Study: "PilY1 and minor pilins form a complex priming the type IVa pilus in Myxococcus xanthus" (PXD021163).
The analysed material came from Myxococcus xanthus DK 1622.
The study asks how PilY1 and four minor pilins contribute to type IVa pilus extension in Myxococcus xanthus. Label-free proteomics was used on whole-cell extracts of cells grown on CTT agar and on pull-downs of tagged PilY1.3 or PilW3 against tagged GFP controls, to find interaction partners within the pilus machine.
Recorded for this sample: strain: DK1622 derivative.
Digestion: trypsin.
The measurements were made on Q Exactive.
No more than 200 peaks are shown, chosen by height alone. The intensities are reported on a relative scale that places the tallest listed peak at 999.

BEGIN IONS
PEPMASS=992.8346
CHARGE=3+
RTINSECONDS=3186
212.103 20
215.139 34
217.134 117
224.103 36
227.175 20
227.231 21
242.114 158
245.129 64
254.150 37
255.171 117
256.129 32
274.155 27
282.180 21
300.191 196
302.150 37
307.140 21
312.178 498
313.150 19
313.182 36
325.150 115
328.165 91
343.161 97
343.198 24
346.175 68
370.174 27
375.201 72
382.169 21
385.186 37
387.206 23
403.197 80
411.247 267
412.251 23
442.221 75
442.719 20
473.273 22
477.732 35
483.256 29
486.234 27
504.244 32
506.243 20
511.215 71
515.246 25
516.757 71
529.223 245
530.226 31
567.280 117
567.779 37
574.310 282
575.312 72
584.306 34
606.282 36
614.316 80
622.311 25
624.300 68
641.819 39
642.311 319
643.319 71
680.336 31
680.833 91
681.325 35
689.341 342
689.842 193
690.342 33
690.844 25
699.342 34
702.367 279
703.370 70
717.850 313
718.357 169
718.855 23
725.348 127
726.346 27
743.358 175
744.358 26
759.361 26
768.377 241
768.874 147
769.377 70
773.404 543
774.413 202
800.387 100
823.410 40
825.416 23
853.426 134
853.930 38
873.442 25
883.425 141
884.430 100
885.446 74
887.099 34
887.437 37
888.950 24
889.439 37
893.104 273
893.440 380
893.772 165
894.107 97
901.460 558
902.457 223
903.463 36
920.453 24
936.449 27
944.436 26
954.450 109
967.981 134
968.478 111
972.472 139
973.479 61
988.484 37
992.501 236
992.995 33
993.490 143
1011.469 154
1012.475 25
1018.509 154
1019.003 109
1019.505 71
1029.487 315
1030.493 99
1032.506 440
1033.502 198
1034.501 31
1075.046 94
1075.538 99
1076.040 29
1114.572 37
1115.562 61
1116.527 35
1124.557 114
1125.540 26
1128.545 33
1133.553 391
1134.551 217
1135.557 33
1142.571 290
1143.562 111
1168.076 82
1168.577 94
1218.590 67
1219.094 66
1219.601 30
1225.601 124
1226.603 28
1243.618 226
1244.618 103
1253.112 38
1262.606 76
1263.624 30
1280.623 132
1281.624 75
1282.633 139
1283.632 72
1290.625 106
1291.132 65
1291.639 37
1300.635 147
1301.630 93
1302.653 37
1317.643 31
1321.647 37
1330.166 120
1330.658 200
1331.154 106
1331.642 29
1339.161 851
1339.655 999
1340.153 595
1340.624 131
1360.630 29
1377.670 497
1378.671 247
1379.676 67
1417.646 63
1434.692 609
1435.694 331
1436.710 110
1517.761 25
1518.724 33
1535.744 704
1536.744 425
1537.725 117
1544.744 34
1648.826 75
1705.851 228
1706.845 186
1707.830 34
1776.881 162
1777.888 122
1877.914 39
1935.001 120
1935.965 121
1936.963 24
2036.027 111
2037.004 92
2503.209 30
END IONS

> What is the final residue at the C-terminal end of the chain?
Arginine, symbol R.

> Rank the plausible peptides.
SLVPGSTGELTGTAGITGPFTMQAQYVHR (prob. 99%)

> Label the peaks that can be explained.
y2 at 312.178; y3 at 411.247; y4 at 574.310; y5 at 702.367; y6 at 773.404; y6 2+ at 387.206; y7 at 901.460; y8 at 1032.506; y8 2+ at 516.757; y9 at 1133.553; y9 2+ at 567.280; y10 at 1280.623; y11 at 1377.670; y11 2+ at 689.341; y12 at 1434.692; y12 2+ at 717.850; y13 at 1535.744; y13 2+ at 768.377; y14 at 1648.826; y15 at 1705.851; y15 2+ at 853.426; y16 at 1776.881; y16 2+ at 888.950; y17 at 1877.914; y18 2+ at 967.981; y19 2+ at 1018.509; y20 2+ at 1075.046; y22 2+ at 1168.076; y23 2+ at 1218.590; y25 2+ at 1290.625; y26 2+ at 1339.161; y26 3+ at 893.104; b3 at 300.191; y9-NH3 at 1116.527; y10-H2O at 1262.606; y11-NH3 at 1360.630; y11-H2O 2+ at 680.336; y11-NH3 2+ at 680.833; y13-NH3 at 1518.724; y13-H2O 2+ at 759.361; y24-H2O 2+ at 1253.112; b3-H2O at 282.180; internal-LT at 215.139; internal-PF-CO at 217.134; internal-PGS-H2O at 224.103; internal-PGS at 242.114; internal-PF at 245.129; internal-VPG at 254.150; internal-TGP at 256.129; internal-GPF at 302.150; internal-PFT-H2O at 328.165; internal-PGST at 343.161; internal-TAGI at 343.198; internal-PFT at 346.175; internal-TGPF at 403.197; internal-PGSTGE at 529.223; y2 13C at 313.182; y3 13C at 412.251; internal-PGSTGE 13C at 530.226; y9 2+ 13C at 567.779; y4 13C at 575.312; y11 2+ 13C at 689.842; y11 2+ 13C2 at 690.342; y11 2+ 13C3 at 690.844; y5 13C at 703.370; y12 2+ 13C at 718.357; y12 2+ 13C2 at 718.855; y13 2+ 13C at 768.874; y13 2+ 13C2 at 769.377; y6 13C at 774.413; y15 2+ 13C at 853.930; y26 3+ 13C at 893.440; y26 3+ 13C2 at 893.772; y26 3+ 13C3 at 894.107; y7 13C at 902.457; y7 13C2 at 903.463; y18 2+ 13C at 968.478; y19 2+ 13C at 1019.003; y19 2+ 13C2 at 1019.505; y8 13C at 1033.502; y8 13C2 at 1034.501; y9 13C at 1134.551; y9 13C2 at 1135.557; y22 2+ 13C at 1168.577; y23 2+ 13C at 1219.094; y23 2+ 13C2 at 1219.601; y10 13C at 1281.624; y25 2+ 13C at 1291.132; y25 2+ 13C2 at 1291.639; y26 2+ 13C at 1339.655; y26 2+ 13C2 at 1340.153; y11 13C at 1378.671; y11 13C2 at 1379.676; y12 13C at 1435.694; y12 13C2 at 1436.710; y13 13C at 1536.744; y15 13C at 1706.845; y16 13C at 1777.888